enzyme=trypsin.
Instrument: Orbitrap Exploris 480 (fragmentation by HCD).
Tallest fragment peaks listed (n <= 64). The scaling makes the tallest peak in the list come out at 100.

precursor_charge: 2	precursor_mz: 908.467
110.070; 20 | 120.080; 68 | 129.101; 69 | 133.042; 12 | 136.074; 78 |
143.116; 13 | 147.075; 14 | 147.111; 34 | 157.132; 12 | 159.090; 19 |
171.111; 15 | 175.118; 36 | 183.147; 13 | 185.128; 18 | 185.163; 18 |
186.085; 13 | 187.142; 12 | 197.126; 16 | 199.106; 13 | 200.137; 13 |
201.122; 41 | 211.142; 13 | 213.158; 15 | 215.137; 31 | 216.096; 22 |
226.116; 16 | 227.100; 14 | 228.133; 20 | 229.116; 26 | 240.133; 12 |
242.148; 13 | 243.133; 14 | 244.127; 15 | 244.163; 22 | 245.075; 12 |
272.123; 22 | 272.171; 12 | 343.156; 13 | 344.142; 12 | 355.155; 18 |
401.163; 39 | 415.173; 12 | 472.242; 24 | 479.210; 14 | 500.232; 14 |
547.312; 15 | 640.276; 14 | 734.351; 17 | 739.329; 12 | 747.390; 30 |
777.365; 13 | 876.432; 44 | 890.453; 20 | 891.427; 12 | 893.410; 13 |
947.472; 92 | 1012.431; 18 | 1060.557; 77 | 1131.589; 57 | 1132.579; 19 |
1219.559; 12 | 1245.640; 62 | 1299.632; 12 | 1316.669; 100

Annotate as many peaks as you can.
m/z 143.116: internal VA-CO
m/z 157.132: internal AL-CO
m/z 171.111: internal VA
m/z 175.118: y1
m/z 185.128: internal AL
m/z 186.085: internal AN
m/z 201.122: a2
m/z 228.133: internal GVA
m/z 229.116: b2
m/z 245.075: internal ED
m/z 272.123: internal DGV
m/z 343.156: internal DGVA
m/z 344.142: b3
m/z 401.163: b4
m/z 500.232: b5
m/z 547.312: y5
m/z 747.390: y7
m/z 876.432: y8
m/z 947.472: y9
m/z 1060.557: y10
m/z 1131.589: y11
m/z 1245.640: y12
m/z 1299.632: y13-NH3
m/z 1316.669: y13

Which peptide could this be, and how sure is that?
VEDGVANALAEAETTGIR
Chance of being right: 90%
Could also be: none

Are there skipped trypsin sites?
Zero.